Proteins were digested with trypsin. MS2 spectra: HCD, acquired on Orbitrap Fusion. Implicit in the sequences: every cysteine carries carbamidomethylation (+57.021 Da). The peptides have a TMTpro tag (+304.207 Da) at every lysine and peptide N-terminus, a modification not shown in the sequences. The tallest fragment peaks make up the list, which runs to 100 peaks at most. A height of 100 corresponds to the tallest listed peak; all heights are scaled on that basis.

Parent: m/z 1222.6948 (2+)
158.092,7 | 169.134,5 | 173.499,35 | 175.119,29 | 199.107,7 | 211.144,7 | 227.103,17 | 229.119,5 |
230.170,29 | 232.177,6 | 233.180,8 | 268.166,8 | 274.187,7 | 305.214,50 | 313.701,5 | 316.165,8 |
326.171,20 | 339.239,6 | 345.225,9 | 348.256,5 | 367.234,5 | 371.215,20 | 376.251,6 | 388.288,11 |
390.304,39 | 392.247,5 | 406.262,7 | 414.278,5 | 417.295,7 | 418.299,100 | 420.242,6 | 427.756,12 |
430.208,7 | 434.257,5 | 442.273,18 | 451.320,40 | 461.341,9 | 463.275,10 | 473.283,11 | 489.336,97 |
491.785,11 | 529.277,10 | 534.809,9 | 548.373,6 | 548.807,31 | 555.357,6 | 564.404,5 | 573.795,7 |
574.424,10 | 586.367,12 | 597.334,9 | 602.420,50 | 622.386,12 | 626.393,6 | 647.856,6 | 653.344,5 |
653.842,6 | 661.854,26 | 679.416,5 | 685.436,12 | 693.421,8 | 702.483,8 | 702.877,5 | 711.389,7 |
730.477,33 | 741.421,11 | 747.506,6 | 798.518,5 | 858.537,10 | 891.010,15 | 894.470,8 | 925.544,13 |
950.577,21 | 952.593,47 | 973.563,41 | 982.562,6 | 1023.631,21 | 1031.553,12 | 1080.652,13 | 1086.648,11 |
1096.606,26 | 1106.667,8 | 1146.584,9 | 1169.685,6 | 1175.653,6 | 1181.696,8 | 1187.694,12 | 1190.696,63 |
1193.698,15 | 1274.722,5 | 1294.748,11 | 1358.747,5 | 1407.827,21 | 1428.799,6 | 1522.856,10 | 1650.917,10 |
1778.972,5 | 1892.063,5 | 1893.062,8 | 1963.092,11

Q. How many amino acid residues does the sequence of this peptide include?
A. Peptide length = 20 residues.

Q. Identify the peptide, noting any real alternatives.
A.
* LALQQDLTSM(ox)APGLVIQAVR [0.99]

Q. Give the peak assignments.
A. 418.299 is b1, 489.336 is b2, 1190.696 is prec-CH4SO++, 305.214 is cleaved tag, 602.420 is b3, 952.593 is y9, 973.563 is b6, 390.304 is a1, 730.477 is b4, 175.119 is y1, 1407.827 is y14-CH4SO, 1023.631 is y10, 1193.698 is y12-CH4SO, 1187.694 is b8, 685.436 is y6, 586.367 is y5, 1294.748 is y13-CH4SO, 1963.092 is y19-CH4SO, 473.283 is y4, 1086.648 is b7, 1522.856 is y15-CH4SO, 574.424 is a3, 1650.917 is y16-CH4SO, 858.537 is b5, 345.225 is y3, 461.341 is a2, 702.483 is a4, 1106.667 is y11-CH4SO, 268.166 is internal-PGL, 1893.062 is y18-CH4SO M+1, 274.187 is y2, 158.092 is y1-NH3, 1169.685 is b8-H2O, 1428.799 is b11-CH4SO, 367.234 is internal-PGLV, 1358.747 is y13, 1274.722 is b9, 798.518 is y7, 1892.063 is y18-CH4SO, 1778.972 is y17-CH4SO

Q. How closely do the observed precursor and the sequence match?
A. The mass error is -1.7 ppm, as the calculated m/z is 1222.6969.

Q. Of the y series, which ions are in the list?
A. y1, y2, y3, y4, y5, y6, y7, y9, y10 and y13.

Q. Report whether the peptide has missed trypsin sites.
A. No site was missed.